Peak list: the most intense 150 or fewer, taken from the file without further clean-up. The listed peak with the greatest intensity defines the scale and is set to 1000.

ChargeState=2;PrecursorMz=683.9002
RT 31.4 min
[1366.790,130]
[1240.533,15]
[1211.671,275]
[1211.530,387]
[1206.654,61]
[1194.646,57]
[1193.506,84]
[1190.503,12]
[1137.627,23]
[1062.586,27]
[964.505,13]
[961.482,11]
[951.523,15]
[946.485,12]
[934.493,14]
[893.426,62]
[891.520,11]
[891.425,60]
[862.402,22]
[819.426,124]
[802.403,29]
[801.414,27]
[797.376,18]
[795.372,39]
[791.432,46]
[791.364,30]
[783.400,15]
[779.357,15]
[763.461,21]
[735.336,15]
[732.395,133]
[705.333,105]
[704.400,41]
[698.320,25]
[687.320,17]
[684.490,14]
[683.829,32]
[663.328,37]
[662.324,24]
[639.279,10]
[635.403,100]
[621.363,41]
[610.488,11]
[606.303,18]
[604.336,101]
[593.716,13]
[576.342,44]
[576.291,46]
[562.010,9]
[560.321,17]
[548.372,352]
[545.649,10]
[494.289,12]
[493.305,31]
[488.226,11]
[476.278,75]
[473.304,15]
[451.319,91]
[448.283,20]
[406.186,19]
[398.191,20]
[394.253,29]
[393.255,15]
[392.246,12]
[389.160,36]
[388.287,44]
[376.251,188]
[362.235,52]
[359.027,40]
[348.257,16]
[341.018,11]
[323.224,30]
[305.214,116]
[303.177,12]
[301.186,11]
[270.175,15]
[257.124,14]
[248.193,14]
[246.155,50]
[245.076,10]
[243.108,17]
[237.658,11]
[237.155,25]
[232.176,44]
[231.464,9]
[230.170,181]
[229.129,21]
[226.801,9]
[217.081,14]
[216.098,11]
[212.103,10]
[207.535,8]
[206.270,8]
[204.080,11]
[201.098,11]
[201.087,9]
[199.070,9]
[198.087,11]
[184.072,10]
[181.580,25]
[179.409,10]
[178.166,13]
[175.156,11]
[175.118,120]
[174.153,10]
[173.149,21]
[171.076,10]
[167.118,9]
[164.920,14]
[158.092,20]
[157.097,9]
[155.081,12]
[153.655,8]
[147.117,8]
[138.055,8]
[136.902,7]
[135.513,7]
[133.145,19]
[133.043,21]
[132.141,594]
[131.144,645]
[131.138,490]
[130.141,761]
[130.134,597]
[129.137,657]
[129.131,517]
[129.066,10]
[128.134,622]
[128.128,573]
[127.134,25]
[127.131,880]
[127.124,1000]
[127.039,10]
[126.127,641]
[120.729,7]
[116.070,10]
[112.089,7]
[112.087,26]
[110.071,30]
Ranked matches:
1. (tmtpro)-GNQQSPK(tmtpro) (0.99)
Modifications: a TMTpro tag on the N-terminus and a TMTpro tag on K7 | Monoisotopic mass: 1365.7862 Da | Mass error: -0.2 ppm | Bonds covered: 6 of 6 | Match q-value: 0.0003 | Protein: Fibronectin (Fn1, P11276) | Taxon: Mus musculus | Neutral mass: 1365.786 Da | Order not shown by the fragments: none
Fragment matches:
- tag reporter, 126.127
- tag reporter, 127.124
- tag reporter, 127.131
- tag reporter, 127.134
- tag reporter, 128.128
- tag reporter, 128.134
- tag reporter, 129.131
- tag reporter, 129.137
- tag reporter, 130.134
- tag reporter, 130.141
- tag reporter, 131.138
- tag reporter, 131.144
- tag reporter, 132.141
- tag reporter, 133.145
- whole tag, 305.214
- b1, 362.235
- a2, 448.283
- y1, 451.319
- b2, 476.278
- y2, 548.372
- a3, 576.342
- b3, 604.336
- y3, 635.403
- a4, 704.400
- b4, 732.395
- y4, 763.461
- a5, 791.432
- b5-H2O, 801.414
- b5-NH3, 802.403
- b5, 819.426
- y5, 891.520
- p, 1366.790
Apparently also in the isolation window: (tmtpro)-GGEDEAVC(cam)AR, charge 2, m/z 684.33; its peaks: y1 175.118, y2 246.155, y3 406.186, y5 576.291, b4 663.328, y6 705.333

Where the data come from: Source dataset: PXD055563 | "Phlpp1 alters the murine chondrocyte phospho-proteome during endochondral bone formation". Sample: Mus musculus. Experimental condition: material: chondrocytes; extract: total protein (unenriched); fraction: 04. The protease used was trypsin. Spectrometer: Orbitrap Fusion Lumos.